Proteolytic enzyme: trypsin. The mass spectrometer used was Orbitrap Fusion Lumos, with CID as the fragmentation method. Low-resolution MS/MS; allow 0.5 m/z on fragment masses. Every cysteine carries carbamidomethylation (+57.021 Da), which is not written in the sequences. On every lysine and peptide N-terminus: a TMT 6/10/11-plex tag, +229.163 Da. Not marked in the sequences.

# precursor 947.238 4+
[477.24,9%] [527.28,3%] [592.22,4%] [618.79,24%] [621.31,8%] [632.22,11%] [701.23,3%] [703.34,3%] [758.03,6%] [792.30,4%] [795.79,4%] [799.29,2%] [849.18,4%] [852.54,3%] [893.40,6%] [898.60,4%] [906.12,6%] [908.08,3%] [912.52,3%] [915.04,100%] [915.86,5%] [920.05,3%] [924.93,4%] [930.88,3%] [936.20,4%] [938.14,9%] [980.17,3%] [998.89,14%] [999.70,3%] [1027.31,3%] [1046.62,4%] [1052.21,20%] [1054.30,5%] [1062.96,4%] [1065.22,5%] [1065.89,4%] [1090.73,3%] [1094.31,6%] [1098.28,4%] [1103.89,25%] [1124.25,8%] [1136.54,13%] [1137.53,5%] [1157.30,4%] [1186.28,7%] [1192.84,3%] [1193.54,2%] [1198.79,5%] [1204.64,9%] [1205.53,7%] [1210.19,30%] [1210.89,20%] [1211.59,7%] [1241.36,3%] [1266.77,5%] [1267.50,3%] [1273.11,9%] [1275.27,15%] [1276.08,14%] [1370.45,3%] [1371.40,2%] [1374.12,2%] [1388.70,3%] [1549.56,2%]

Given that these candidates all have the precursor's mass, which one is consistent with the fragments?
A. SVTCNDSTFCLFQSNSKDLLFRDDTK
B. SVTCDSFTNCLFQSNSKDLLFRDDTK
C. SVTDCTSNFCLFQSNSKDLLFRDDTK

Answer: C
Matched fragment ions of the b and y series: 24 for A, 23 for B and 29 for C.

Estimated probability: 99%
Fragment matches:
m/z 477.24: y2
m/z 592.22: y3
m/z 618.79: y8(2+)
m/z 632.22: b4
m/z 792.30: b5
m/z 893.40: b6
m/z 998.89: y13(2+) or y21(3+)
m/z 1052.21: y22(3+)
m/z 1062.96: y14(2+)
m/z 1094.31: b8
m/z 1103.89: b24(3+)
m/z 1124.25: y24(3+)
m/z 1136.54: y15(2+)
m/z 1241.36: b9
m/z 1273.11: y17(2+)
m/z 1275.27: b18(2+)
m/z 1388.70: b20(2+)